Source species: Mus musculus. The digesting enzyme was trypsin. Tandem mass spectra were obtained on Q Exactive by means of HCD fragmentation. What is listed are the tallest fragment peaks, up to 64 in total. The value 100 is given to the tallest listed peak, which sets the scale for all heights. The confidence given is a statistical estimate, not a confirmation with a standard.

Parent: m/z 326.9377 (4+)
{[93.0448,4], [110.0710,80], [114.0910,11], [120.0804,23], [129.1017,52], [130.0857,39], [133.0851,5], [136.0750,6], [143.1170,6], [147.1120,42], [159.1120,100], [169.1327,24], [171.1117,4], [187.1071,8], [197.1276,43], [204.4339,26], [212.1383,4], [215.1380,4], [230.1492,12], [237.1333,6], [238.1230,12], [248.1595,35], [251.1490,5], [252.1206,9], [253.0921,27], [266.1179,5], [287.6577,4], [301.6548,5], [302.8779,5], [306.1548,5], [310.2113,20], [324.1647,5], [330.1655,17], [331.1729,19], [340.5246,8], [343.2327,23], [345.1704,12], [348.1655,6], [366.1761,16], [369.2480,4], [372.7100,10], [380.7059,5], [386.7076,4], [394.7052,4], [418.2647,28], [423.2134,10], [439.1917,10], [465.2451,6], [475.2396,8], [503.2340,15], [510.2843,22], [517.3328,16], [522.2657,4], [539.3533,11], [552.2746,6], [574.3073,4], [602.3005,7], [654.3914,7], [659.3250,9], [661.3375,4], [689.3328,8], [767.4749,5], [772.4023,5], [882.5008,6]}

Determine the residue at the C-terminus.
Lysine, symbol K.

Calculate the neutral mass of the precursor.
Neutral mass: 1303.722 Da; formula: (m/z − 1.00728) × 4.

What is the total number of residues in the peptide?
Peptide length = 12 residues.

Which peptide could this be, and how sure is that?
VSVHDLHVGITK
P(correct): 99%
Other contenders: none

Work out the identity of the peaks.
a2 at 159.1120 | imm. H at 110.0710 | y1-H2O at 129.1017 | internal IT-H2O at 197.1276 | y1 at 147.1120 | y1-NH3 at 130.0857 | y2 at 248.1595 | y4 at 418.2647 | internal HD at 253.0921 | y3-H2O at 343.2327 | y9++ at 510.2843 | y5 at 517.3328 | internal HDL at 366.1761 | internal HDLH at 503.2340 | y2-H2O at 230.1492 | internal SVHD at 439.1917 | y9+++ at 340.5246 | b2 at 187.1071 | y6 at 654.3914 | y8 at 882.5008 | internal VH at 237.1333 | internal GI-CO at 143.1170 | internal VHDL at 465.2451 | internal SVH-H2O at 306.1548 | internal SVH at 324.1647 | y7 at 767.4749 | internal LH at 251.1490 | b7++ at 394.7052 | internal IT at 215.1380 | internal GI at 171.1117

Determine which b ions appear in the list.
b2 and b7.

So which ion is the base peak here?
m/z 159.1120, ion a2, the first 2 residues (VS), charge 1+, minus CO.

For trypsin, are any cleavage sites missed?
None present.

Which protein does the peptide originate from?
Obscurin (Obscn, A2AAJ9), residues 3161 to 3172.